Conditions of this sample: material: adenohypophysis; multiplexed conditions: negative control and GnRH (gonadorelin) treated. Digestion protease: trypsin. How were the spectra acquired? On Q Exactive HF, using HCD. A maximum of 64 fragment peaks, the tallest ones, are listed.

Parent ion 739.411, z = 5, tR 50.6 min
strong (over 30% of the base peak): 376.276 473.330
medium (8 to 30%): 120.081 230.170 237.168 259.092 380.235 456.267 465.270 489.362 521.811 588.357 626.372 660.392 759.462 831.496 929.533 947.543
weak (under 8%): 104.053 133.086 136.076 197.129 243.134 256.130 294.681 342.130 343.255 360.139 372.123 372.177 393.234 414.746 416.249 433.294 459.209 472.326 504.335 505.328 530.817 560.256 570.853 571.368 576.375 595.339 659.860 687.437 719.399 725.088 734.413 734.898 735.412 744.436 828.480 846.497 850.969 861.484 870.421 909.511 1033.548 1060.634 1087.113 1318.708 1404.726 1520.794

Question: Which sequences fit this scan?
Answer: [TMT6plex]-YPVAVSTLEEMAPGTAFK[TMT6plex]PVIGDSSVDPK[TMT6plex] (99%)

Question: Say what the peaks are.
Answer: y2 473.330, y1 376.276, y3 588.357, b4 660.392, b5 759.462, y2^2 237.168, PGTAFK[TMT6plex] internal 831.496, cleaved tag 230.170, imm F 120.081, b7-18 929.533, b7 947.543, EE internal 259.092, b6 846.497, y17^3 725.088, imm Y 136.076, PGT internal 256.130, PV internal 197.129, b6-18 828.480, imm M 104.053, LE internal 243.134, y8 1033.548, b1 393.234, b8 1060.634, b10 1318.708, y6 861.484, y17^2 1087.113, AFK[TMT6plex] internal 576.375, y3^2 294.681, b12 1520.794, LEE internal 372.177

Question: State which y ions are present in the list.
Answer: y1, y2, y3, y6, y8 and y17.